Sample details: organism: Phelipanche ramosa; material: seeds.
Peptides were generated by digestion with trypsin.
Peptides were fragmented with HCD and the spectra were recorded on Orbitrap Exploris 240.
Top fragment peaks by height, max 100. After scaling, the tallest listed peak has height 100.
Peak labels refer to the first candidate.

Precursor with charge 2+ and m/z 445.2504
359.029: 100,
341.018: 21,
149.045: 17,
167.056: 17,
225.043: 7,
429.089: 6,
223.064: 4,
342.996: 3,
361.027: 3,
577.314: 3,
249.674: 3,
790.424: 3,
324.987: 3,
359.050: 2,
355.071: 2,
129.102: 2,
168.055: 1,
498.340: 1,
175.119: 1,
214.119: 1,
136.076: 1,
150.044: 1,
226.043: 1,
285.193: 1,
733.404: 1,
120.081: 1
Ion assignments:
y1: 175.119
y5: 577.314
y7: 733.404
y8: 790.424
b3: 214.119
a2: 129.102
Likeliest peptide: VGGVLAMSR (0.90)
Theoretical neutral mass: 888.4851 Da
Precursor mass error: +1.3 ppm
Matched intensity: 5%
Bond coverage: 5 of 8
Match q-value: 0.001
Precursor neutral mass: 888.486 Da
Residues the ladder does not order: L5-S8